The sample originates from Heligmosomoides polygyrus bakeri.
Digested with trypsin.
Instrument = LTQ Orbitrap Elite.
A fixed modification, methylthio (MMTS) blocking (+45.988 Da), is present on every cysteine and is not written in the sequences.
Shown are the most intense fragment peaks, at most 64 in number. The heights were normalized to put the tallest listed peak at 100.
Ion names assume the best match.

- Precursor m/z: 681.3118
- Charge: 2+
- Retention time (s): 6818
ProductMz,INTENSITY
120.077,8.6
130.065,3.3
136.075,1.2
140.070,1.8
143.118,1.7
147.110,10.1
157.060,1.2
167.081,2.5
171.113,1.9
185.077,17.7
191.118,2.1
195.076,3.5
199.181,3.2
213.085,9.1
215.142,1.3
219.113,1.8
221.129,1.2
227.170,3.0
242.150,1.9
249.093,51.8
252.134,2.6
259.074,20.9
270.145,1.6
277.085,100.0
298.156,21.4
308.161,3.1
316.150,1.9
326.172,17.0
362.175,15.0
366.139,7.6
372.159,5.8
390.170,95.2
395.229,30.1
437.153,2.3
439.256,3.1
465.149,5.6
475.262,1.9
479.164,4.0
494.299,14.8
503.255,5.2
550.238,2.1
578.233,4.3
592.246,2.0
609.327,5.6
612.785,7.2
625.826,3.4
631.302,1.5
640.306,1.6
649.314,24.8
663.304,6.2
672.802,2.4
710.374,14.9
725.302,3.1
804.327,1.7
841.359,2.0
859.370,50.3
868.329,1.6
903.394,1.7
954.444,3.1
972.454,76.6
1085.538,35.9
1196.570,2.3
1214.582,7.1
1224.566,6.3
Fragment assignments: 395.229 -> y3 +FTK; 494.299 -> y4 +V; 609.327 -> y5 +D; 710.374 -> y6 +T; 859.370 -> y7 +C; 972.454 -> y8 +L; 1085.538 -> y9 +I; 1214.582 -> y10 +E; 277.085 -> b2 +M(ox)E; 390.170 -> b3 +I; 503.255 -> b4 +L; 868.329 -> b7 +CTD; 841.359 -> y7-18; 954.444 -> y8-18; 1196.570 -> y10-18; 213.085 -> b2-64; 259.074 -> b2-18; 326.172 -> b3-64; 372.159 -> b3-18; 439.256 -> b4-64; 804.327 -> b7-64; 903.394 -> b8-64; 249.093 -> a2; 362.175 -> a3; 475.262 -> a4; 649.314 -> prec-64(2+); 672.802 -> prec-17(2+); 316.150 -> internal TDV; 465.149 -> internal CTDV; 479.164 -> internal LCTD
Proposed sequence: M(ox)EILCTDVFTK
Confidence in the match: 99%
Other contenders: nothing close
Modifications: oxidation on M1; Elemental formula: C58H96N12O19S3; Calculated monoisotopic mass: 1360.6077 Da; Error: +1.0 ppm; Explained intensity: 81%; Bond coverage: 8 of 10; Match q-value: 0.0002; Protein match: F-BAR domain-containing protein (HPBE_LOCUS9834, A0A3P7ZEG5); Precursor neutral mass: 1360.609 Da; Stretches of unproven order: F9-K11